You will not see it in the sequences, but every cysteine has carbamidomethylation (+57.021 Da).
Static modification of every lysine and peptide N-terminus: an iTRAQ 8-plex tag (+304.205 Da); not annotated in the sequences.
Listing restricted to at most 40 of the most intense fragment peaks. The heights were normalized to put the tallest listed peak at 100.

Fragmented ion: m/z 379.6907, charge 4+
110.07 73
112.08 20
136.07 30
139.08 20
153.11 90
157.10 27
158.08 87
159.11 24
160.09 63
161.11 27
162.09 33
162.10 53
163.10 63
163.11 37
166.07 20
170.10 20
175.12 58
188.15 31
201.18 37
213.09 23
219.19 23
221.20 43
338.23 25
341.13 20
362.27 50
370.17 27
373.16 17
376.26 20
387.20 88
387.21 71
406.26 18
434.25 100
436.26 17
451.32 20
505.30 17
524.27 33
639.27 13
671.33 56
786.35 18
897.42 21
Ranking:
#1 EAPQDFHPDR (confident)
Calculated mass: 1514.7421 Da
Cleavages seen: 6 of 9
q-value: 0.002
From protein: Calponin-homology (CH) domain-containing protein (FLNA, A0ABI7VSR4)
Species: Felis catus
Stretches of unproven order: P3-Q4, F6-H7, P8-D9
Peak labels:
110.07 73 imm(H)
112.08 20 ?
136.07 30 ?
139.08 20 ?
153.11 90 ?
157.10 27 ?
158.08 87 ?
159.11 24 ?
160.09 63 ?
161.11 27 ?
162.09 33 ?
162.10 53 ?
163.10 63 ?
163.11 37 ?
166.07 20 ?
170.10 20 ?
175.12 58 y1
188.15 31 ?
201.18 37 ?
213.09 23 ?
219.19 23 ?
221.20 43 ?
338.23 25 ?
341.13 20 ?
362.27 50 ?
370.17 27 y3-NH3
373.16 17 ?
376.26 20 ?
387.20 88 y3
387.21 71 ?
406.26 18 a1
434.25 100 b1
436.26 17 ?
451.32 20 ?
505.30 17 b2
524.27 33 ?
639.27 13 ?
671.33 56 y5
786.35 18 y6
897.42 21 ?

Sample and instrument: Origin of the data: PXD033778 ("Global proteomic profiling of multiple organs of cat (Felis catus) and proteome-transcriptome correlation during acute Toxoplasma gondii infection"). Organism: Felis catus. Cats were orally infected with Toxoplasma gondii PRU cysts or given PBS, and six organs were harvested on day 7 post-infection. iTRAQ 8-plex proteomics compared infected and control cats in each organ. Experimental condition: time: 7 days post-infection. Proteolytic enzyme: trypsin. The experiment used TripleTOF 5600 as its mass spectrometer.